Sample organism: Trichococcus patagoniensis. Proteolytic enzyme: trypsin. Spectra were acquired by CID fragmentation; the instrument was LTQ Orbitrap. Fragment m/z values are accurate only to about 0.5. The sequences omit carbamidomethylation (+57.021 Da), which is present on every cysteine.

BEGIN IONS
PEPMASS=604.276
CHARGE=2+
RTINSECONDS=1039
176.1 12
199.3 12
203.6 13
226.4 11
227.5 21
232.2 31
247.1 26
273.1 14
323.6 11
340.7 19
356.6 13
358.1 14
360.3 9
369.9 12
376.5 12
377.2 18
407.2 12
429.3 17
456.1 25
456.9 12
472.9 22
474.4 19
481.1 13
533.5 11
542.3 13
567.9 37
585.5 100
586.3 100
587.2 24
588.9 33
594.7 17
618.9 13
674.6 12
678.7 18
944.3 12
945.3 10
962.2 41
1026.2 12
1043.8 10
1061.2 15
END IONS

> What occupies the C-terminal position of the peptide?
K (lysine).

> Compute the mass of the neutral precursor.
First m/z − 1.00728, then × 2: 1206.537 Da.

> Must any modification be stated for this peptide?
No modification to report.

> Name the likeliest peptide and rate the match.
DMENNQVMVK (prob. 0.98)

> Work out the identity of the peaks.
b2: 247.1
b3-H2O: 358.1
y3: 377.2
b8-H2O: 944.3
b8: 962.2
b9: 1061.2